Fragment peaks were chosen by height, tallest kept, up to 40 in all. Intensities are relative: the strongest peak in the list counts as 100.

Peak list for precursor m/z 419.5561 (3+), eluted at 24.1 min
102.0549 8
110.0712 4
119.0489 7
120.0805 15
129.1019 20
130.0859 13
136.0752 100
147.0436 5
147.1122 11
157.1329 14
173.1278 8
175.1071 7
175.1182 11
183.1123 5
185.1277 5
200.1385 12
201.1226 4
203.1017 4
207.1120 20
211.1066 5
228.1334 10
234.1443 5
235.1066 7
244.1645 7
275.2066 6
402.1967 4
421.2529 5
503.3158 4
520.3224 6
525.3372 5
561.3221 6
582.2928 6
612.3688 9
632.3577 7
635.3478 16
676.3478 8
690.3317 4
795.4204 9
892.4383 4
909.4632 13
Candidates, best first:
* YALNYEEVKK, confident, 99%
Elemental formula: C58H89N13O18; Theoretical neutral mass: 1255.6449 Da; Share of listed intensity explained: 63%; Backbone bonds with an ion: 7 of 9; Protein: 40S ribosomal protein S4 (LOC116290685, A0A6P8HDA6); Residues: 82-91; Neutral mass: 1255.646 Da
Peak annotations:
- 102.0549: imm E
- 129.1019: y1-H2O
- 130.0859: y1-NH3
- 136.0752: imm Y
- 147.1122: y1
- 157.1329: internal-AL-CO
- 185.1277: internal-AL
- 200.1385: internal-LN-CO
- 207.1120: a2
- 228.1334: internal-LN
- 235.1066: b2
- 275.2066: y2
- 503.3158: y4
- 632.3577: y5
- 795.4204: y6
- 892.4383: y7-NH3
- 909.4632: y7

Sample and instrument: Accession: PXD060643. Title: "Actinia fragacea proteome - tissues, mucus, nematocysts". This one is from Actinia fragacea. Sample conditions: extract: SDT buffer protein extract, trypsin digest. Protease used: trypsin. Data acquired on Q Exactive HF.